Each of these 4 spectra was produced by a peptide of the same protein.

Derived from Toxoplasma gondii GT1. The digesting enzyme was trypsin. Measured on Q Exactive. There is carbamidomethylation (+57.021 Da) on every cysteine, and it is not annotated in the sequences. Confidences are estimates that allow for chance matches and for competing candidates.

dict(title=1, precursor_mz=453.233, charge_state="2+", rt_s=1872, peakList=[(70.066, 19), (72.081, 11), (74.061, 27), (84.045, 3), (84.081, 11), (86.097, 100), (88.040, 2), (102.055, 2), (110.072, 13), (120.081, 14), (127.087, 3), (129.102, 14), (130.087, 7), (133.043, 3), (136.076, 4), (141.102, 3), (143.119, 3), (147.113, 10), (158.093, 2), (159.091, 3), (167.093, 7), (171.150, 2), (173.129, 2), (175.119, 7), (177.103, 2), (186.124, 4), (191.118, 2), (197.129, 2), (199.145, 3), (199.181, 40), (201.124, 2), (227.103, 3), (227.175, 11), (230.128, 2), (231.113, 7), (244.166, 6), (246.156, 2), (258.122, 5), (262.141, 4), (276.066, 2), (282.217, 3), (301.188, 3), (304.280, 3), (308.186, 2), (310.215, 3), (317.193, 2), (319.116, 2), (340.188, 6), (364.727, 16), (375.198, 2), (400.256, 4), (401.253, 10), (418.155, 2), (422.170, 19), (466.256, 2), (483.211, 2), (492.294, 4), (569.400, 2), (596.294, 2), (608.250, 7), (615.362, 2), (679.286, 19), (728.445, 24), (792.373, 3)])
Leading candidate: LLAWCDK (confident)
Matched peaks: 84.08 = Imm-K-NH3 | 86.10 = Imm-L/I | 88.04 = Imm-D | 129.10 = y1-H2O | 130.09 = y1-NH3 | 133.04 = Imm-C(cam) | 147.11 = y1 | 159.09 = Imm-W | 199.18 = a2 | 227.18 = b2 | 230.13 = internal AW-CO | 258.12 = internal AW | 262.14 = y2 | 276.07 = internal CD | 418.16 = internal AWC | 422.17 = y3 | 608.25 = y4 | 679.29 = y5 | 792.37 = y6

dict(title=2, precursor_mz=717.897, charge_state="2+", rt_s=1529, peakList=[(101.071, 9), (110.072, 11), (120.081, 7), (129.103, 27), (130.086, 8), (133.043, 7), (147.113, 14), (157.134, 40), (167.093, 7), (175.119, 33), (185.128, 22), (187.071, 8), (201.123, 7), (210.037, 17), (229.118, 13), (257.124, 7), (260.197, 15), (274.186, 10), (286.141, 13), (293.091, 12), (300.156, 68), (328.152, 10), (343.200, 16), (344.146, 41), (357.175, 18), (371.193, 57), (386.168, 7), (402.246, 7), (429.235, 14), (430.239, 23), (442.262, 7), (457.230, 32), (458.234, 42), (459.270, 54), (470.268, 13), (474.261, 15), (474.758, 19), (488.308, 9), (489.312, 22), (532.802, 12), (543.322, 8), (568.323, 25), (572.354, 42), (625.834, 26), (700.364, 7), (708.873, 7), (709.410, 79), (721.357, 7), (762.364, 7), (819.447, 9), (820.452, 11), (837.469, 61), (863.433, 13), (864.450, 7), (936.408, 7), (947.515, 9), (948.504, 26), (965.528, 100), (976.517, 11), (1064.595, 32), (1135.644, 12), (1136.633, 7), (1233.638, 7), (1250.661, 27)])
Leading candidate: AIDAVQQHLGQVR (confident)
Matched peaks: 101.07 = Imm-Q | 110.07 = Imm-H | 157.13 = a2 | 175.12 = y1 | 185.13 = b2 | 187.07 = internal DA | 201.12 = internal ID-CO | 229.12 = internal ID | 257.12 = internal QQ | 274.19 = y2 | 286.14 = internal DAV | 300.16 = b3 | 343.20 = a4 | 371.19 = b4 | 402.25 = y3 | 459.27 = y4 | 474.76 = y8-NH3 2+ | 532.80 = y9 2+ | 568.32 = y10 2+ | 572.35 = y5 | 625.83 = y11 2+ | 709.41 = y6 | 820.45 = y7-NH3 | 837.47 = y7 | 863.43 = b8 | 948.50 = y8-NH3 | 965.53 = y8 | 976.52 = b9 | 1064.60 = y9 | 1135.64 = y10 | 1233.64 = y11-NH3 | 1250.66 = y11

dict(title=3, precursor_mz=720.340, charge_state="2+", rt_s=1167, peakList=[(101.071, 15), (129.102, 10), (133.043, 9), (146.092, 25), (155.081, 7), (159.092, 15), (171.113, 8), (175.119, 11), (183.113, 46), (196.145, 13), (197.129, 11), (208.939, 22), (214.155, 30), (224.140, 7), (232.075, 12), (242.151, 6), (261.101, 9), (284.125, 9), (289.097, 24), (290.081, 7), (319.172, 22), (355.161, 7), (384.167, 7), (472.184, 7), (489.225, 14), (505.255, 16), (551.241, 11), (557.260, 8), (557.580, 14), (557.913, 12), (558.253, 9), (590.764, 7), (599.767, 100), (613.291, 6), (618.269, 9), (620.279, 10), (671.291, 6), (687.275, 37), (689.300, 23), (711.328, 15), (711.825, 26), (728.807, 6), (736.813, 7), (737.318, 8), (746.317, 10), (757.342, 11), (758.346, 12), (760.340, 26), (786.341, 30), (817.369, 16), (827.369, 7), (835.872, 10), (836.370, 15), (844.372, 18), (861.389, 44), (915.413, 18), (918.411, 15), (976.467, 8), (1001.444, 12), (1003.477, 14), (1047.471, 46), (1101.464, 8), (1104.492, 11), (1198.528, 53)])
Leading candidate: QLPGEASHDAVCR (confident)
Matched peaks: 101.07 = a1 | 133.04 = Imm-C(cam) | 175.12 = y1 | 214.16 = a2 | 224.14 = b2-H2O | 242.15 = b2 | 284.13 = internal PGE | 355.16 = internal PGEA | 505.26 = y4 | 551.24 = y10 2+ | 590.76 = y11-H2O 2+ | 599.77 = y11 2+ | 620.28 = y5 | 711.33 = precursor-H2O 2+ | 711.83 = precursor-NH3 2+ | 757.34 = y6 | 844.37 = y7 | 915.41 = y8 | 1198.53 = y11

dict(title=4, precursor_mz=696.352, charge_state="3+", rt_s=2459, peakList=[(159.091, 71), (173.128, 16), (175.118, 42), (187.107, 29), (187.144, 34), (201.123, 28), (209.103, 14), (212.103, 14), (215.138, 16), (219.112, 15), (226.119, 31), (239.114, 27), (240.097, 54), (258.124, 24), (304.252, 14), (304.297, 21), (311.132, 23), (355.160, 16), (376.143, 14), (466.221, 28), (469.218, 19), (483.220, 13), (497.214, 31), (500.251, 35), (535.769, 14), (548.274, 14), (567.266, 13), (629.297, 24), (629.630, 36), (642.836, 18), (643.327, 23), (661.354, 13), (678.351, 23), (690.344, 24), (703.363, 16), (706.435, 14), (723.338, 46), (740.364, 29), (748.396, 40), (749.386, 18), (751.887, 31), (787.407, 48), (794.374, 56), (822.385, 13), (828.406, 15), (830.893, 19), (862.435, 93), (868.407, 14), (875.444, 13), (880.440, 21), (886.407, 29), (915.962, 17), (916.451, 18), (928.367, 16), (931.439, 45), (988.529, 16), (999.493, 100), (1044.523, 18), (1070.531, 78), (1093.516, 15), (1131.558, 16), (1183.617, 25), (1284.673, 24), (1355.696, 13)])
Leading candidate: QQAWAFATLAHNSLNSATR (confident)
Matched peaks: 159.09 = Imm-W | 173.13 = internal SL-CO | 175.12 = y1 | 187.14 = internal TL-CO | 201.12 = internal SL | 209.10 = internal AH | 215.14 = internal TL | 219.11 = internal AF | 239.11 = b2-H2O | 240.10 = b2-NH3 | 258.12 = internal AW | 311.13 = b3-NH3 | 497.21 = b4-NH3 | 500.25 = y9 2+ | 535.77 = y10 2+ | 548.27 = y5 | 567.27 = b5-H2O | 642.84 = y12 2+ | 661.35 = y6 | 678.35 = y13 2+ | 690.34 = precursor-H2O 3+ | 748.40 = y7 | 751.89 = y14 2+ | 787.41 = y15 2+ | 862.44 = y8 | 880.44 = y16 2+ | 886.41 = b8-H2O | 915.96 = y17 2+ | 999.49 = y9 | 1070.53 = y10 | 1183.62 = y11 | 1284.67 = y12 | 1355.70 = y13

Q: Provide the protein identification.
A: Rhoptry neck protein RON3 (TGGT1_223920, S7UWM8).